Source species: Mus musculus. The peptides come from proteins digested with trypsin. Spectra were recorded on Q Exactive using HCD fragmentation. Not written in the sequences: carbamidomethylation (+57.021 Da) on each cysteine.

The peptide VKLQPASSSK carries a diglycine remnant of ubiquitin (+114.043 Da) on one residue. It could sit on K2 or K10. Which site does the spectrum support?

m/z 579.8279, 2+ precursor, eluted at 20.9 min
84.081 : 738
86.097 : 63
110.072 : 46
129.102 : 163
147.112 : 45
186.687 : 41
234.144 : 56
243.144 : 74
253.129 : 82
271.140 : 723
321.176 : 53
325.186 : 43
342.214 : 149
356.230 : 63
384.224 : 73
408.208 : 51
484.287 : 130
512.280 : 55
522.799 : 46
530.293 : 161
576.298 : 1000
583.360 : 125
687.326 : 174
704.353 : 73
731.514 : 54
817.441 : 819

The ions b(2) at 342.214, y(6) at 576.298 and y(8) at 817.441 fit K2 and not K10. The residue carrying it is K2: VK[+114.0429]LQPASSSK.

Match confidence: 0.99
Marked peaks: [(576.298, "y(6)"), (817.441, "y(8)"), (84.081, "imm. K-NH3"), (687.326, "y(7)-NH3"), (129.102, "y(1)-H2O"), (530.293, "y(9)^2"), (342.214, "b(2)"), (484.287, "int. K[+114.0429]LQ"), (583.360, "b(4)"), (704.353, "y(7)"), (86.097, "imm. L/I"), (356.230, "int. K[+114.0429]L"), (234.144, "y(2)"), (321.176, "y(3)"), (408.208, "y(4)"), (147.112, "y(1)"), (325.186, "b(2)-NH3")]